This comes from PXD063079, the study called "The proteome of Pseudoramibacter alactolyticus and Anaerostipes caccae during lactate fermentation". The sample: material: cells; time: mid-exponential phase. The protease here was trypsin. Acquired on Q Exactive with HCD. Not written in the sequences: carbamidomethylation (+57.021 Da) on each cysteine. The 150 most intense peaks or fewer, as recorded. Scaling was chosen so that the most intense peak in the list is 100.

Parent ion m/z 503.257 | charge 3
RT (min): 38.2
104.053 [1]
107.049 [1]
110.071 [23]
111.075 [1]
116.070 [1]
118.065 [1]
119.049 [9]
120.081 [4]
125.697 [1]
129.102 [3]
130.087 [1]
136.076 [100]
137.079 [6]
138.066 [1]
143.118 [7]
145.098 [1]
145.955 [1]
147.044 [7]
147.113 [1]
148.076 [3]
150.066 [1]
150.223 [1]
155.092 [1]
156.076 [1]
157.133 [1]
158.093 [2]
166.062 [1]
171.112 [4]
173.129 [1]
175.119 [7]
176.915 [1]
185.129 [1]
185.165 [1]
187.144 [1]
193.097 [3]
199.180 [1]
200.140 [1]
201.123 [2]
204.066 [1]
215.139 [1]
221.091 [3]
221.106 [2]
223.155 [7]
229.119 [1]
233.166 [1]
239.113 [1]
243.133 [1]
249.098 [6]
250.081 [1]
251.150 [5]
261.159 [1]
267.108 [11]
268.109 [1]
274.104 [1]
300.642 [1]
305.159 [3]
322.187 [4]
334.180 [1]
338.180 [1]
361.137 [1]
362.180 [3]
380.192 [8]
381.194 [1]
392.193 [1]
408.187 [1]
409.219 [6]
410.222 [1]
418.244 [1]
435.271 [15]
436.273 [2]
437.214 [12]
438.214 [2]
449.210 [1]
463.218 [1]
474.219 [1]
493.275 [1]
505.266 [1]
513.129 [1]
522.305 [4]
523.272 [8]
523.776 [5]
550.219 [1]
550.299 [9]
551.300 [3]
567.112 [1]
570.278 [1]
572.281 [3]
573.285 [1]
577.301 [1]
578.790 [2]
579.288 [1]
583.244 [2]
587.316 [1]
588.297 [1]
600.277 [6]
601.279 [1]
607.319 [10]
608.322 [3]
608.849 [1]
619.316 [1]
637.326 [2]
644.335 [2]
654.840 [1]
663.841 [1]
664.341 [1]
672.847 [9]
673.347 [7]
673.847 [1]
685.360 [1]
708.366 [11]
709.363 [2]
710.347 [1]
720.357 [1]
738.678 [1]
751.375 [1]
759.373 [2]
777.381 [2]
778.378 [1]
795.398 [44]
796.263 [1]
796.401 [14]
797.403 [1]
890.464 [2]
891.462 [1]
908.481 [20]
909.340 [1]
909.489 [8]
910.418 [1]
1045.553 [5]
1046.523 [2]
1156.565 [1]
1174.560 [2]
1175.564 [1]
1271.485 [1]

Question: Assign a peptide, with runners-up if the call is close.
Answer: YGIEHISTGDLFR (99%)

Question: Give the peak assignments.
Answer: 110.07 is immonium H | 111.08 is immonium H isotope | 120.08 is immonium F | 136.08 is immonium Y | 137.08 is immonium Y isotope | 143.12 is internal GI-CO | 158.09 is y1-NH3 | 171.11 is internal GI | 173.13 is internal IS-CO | 175.12 is y1 | 193.10 is a2 | 201.12 is internal IS | 215.14 is internal IE-CO | 221.09 is b2 | 223.16 is internal HI-CO | 229.12 is internal DL | 233.17 is internal LF-CO | 239.11 is internal EH-CO | 243.13 is internal IE | 249.10 is internal EH-H2O | 251.15 is internal HI | 261.16 is internal LF | 267.11 is internal EH | 268.11 is internal EH isotope | 274.10 is internal TGD | 300.64 is b5++ | 305.16 is y2-NH3 | 322.19 is y2 | 338.18 is internal HIS | 361.14 is internal STGD | 362.18 is internal IEH-H2O | 380.19 is internal IEH | 381.19 is internal IEH isotope | 418.24 is y3-NH3 | 435.27 is y3 | 436.27 is y3 isotope | 437.21 is internal GIEH | 438.21 is internal GIEH isotope | 463.22 is b4 | 493.28 is internal IEHI | 523.27 is y9++ | 523.78 is y9++ isotope | 550.30 is y4 | 551.30 is y4 isotope | 572.28 is a5 | 573.29 is a5 isotope | 578.79 is y10-H2O++ | 579.29 is y10-H2O++ isotope | 600.28 is b5 | 601.28 is b5 isotope | 607.32 is y5 | 608.32 is y5 isotope | 644.34 is y11++ | 663.84 is y12-H2O++ | 664.34 is y12-NH3++ | 672.85 is y12++ | 673.35 is y12++ isotope | 673.85 is y12++ 2nd isotope | 708.37 is y6 | 709.36 is y6 isotope | 777.38 is y7-H2O | 778.38 is y7-H2O isotope | 795.40 is y7 | 796.40 is y7 isotope | 797.40 is y7 2nd isotope | 890.46 is y8-H2O | 891.46 is y8-H2O isotope | 908.48 is y8 | 909.49 is y8 isotope | 1156.57 is y10-H2O

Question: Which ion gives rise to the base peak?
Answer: Peak m/z 136.076 -> immonium Y: the immonium ion of tyrosine.